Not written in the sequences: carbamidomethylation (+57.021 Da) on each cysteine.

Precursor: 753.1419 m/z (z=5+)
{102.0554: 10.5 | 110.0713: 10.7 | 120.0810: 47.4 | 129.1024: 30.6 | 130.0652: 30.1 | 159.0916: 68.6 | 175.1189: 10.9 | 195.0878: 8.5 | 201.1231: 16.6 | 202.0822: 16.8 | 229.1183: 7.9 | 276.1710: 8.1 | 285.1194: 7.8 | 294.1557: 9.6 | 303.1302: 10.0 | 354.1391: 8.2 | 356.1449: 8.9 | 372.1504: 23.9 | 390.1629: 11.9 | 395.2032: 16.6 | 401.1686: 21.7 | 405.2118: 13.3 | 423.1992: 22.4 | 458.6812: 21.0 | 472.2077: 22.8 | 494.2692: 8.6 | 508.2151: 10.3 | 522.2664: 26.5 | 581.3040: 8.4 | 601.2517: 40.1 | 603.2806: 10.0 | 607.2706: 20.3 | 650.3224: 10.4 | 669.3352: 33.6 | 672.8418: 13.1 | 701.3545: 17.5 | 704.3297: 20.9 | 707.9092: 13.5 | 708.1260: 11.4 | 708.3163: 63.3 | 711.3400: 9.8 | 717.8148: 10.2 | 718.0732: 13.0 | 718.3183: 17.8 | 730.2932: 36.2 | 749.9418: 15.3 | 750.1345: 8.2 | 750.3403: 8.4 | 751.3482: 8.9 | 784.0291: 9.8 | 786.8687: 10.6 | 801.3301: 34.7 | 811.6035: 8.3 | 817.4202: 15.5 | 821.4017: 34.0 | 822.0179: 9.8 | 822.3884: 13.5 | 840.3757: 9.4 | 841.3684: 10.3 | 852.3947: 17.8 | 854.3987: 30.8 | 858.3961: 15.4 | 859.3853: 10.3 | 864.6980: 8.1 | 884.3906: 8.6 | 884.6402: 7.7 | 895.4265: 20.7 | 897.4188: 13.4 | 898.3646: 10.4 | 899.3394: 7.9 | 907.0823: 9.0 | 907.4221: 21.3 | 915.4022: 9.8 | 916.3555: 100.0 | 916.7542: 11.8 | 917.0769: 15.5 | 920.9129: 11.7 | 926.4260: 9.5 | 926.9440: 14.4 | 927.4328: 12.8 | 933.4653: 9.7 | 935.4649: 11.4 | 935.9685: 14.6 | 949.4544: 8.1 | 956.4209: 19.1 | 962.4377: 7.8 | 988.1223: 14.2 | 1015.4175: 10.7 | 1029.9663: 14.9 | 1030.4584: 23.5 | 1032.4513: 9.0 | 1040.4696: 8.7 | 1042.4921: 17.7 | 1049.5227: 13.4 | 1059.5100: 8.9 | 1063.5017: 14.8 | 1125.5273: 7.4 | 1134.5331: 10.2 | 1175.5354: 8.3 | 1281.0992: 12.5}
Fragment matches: 175.1189 -> y1 +R | 472.2077 -> y3 +CH | 601.2517 -> y4 +E | 730.2932 -> y5 +E | 801.3301 -> y6 +A | 401.1686 -> y6^2 | 916.3555 -> y7 +D | 458.6812 -> y7^2 | 1015.4175 -> y8 +V | 508.2151 -> y8^2 | 920.9129 -> y15^2 | 956.4209 -> y16^2 +A | 1029.9663 -> y17^2 +F | 864.6980 -> y22^3 | 229.1183 -> b2 +VE | 423.1992 -> b4 +GH | 522.2664 -> b5 +V | 669.3352 -> b6 +F | 895.4265 -> b8 +PE | 1042.4921 -> b9 +F | 650.3224 -> b11^2 +KE | 751.3482 -> b13^2 +SD | 786.8687 -> b14^2 +A | 852.3947 -> b15^2 +M | 1281.0992 -> b23^2 | 854.3987 -> b23^3 | 949.4544 -> b25^3 +WV | 899.3394 -> y7-NH3 | 201.1231 -> a2 | 395.2032 -> a4 | 494.2692 -> a5 | 195.0878 -> internal-GH | 276.1710 -> internal-FK | 294.1557 -> internal-GHV | 405.2118 -> internal-EFK | 102.0554 -> E immonium | 110.0713 -> H immonium | 120.0810 -> F immonium | 159.0916 -> W immonium
Leading candidate: VEGHVFPEFKESDAMFAAERAPDWVDAEECHR
ID confidence: firm, 99%
Modifications: only the fixed ones
Theoretical neutral mass: 3760.6675 Da
Precursor error: +1.5 ppm
Explained intensity: 49%
Bonds covered: 21 of 31
Organism: Homo sapiens
Order not fixed by the main ion series: V1-E2, G3-H4, P7-E8, S12-D13, A18-D23, C30-H31

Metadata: Species sampled: Homo sapiens. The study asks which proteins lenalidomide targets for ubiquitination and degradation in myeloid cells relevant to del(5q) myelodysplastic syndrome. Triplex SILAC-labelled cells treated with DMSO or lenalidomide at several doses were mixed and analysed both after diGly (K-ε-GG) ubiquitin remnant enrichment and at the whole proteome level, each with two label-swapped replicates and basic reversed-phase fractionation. Recorded for this sample: extract: whole proteome; method: triplex SILAC (light/medium/heavy), basic reversed-phase fractionation, Q Exactive; silac mix: light DMSO, medium lenalidomide 1 uM, heavy lenalidomide 10 uM; fraction: 02. Digestion was done with trypsin. The spectra were recorded with HCD fragmentation.